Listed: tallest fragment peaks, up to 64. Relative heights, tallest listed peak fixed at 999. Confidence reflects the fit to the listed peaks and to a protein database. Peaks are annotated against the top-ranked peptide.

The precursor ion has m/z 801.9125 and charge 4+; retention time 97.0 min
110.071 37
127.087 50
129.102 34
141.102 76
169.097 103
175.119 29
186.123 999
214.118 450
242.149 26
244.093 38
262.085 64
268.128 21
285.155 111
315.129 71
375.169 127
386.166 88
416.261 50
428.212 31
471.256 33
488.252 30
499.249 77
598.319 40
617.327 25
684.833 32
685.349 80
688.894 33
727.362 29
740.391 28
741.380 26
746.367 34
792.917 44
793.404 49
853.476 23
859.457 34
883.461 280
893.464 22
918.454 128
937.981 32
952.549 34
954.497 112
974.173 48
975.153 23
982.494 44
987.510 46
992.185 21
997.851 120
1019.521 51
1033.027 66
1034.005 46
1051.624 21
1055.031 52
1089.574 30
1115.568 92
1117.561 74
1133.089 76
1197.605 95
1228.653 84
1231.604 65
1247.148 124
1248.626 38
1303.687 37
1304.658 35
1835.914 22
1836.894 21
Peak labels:
* 175.119 = y1
* 416.261 = y3
* 685.349 = y6
* 883.461 = y8
* 954.497 = y9
* 1117.561 = y10
* 1231.604 = y11
* 684.833 = y12^2
* 741.380 = y13^2
* 1835.914 = y17
* 918.454 = y17^2
* 982.494 = y18^2
* 1033.027 = y19^2
* 1089.574 = y20^2
* 1133.089 = y21^2
* 1197.605 = y22^2
* 1247.148 = y23^2
* 1303.687 = y24^2
* 974.173 = y28^3
* 997.851 = y29^3
* 214.118 = b2
* 285.155 = b3
* 987.510 = b20^2
* 268.128 = b3-NH3
* 186.123 = a2
* 141.102 = AP-CO internal
* 169.097 = AP internal
* 242.149 = IQ internal
* 244.093 = AGD internal
* 315.129 = AGDA internal
* 110.071 = H immonium
Possible identities:
1. NVAGDAAIVESITKPGAEIHNYAPTPGDIQR - 0.50
2. NVAGDAAIVESITKPGAEIHNYAPTPGDLQR - 0.50
Mass alone cannot separate the I and L versions.
Precursor neutral mass: 3203.621 Da
Likely also present: M(ox)NIIQQLEAEQAAK, 2+, precursor 801.91. Ions: b2 262.085, b3 375.169, b4 488.252, y6 617.327, y7 746.367, y10 1115.568, y11 1228.653

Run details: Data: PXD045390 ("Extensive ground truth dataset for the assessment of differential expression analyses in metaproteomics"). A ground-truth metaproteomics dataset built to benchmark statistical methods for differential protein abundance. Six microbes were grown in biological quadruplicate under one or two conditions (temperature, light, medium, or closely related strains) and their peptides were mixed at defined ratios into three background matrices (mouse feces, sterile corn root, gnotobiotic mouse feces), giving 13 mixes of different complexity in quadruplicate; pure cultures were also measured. The peptides result from digestion with trypsin. Instrument = Orbitrap Exploris 480; fragmentation = HCD.